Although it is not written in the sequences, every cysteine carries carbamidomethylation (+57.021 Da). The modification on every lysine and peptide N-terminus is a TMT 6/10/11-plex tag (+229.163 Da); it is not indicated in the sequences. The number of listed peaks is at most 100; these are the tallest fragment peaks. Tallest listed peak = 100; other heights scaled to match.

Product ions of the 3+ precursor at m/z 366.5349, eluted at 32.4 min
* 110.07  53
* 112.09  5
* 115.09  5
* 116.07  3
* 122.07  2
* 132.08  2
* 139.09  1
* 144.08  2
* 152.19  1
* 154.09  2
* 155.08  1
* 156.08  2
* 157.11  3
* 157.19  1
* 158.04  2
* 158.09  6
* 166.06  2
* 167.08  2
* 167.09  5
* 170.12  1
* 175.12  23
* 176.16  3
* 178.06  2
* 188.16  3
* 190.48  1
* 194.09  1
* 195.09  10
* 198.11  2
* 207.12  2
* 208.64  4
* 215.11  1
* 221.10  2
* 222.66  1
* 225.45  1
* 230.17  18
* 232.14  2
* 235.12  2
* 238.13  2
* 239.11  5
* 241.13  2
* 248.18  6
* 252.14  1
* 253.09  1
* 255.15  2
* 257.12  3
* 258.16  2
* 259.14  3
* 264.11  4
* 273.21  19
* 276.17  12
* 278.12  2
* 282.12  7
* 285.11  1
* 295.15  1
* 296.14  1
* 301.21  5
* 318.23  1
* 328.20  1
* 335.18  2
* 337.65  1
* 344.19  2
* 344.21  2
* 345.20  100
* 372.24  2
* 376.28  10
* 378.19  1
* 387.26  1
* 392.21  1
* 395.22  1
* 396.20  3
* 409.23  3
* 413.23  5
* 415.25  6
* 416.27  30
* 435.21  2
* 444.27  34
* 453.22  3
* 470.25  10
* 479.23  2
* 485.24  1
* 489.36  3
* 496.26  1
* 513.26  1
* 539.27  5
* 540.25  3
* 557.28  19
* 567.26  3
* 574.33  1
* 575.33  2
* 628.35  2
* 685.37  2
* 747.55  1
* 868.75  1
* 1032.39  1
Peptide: DVPSGHTR
Match probability: 99%
Mods: only the fixed ones
Calculated monoisotopic mass: 1096.5828 Da
Neutral mass: 1096.583 Da
Order not fixed by the main ion series: none
Peak annotations: 110.07 = imm. H | 112.09 = imm. R-NH3 | 157.11 = y1-H2O | 158.09 = y1-NH3 | 167.09 = int GH-CO | 175.12 = y1 | 195.09 = int GH | 198.11 = y3-H2O^2 | 207.12 = y3^2 | 221.10 = int HT-H2O | 230.17 = tag ion | 239.11 = int HT | 258.16 = y2-H2O | 259.14 = y2-NH3 | 264.11 = int SGH-H2O | 276.17 = y2 | 278.12 = int GHT-H2O | 282.12 = int SGH | 296.14 = int GHT | 345.20 = b1 | 395.22 = y3-H2O | 396.20 = y3-NH3 | 413.23 = y3 | 416.27 = a2 | 444.27 = b2 | 453.22 = y4-NH3 | 470.25 = y4 | 539.27 = y5-H2O | 540.25 = y5-NH3 | 557.28 = y5 | 628.35 = b4 | 685.37 = b5

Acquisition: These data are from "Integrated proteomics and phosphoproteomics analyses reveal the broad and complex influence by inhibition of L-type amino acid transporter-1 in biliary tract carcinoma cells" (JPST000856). The specimen is from Homo sapiens. Sample details: strain: KKU-213; material: biliary tract cancer cells; extract: whole proteome. The enzyme used for digestion was trypsin. Measured on Q Exactive.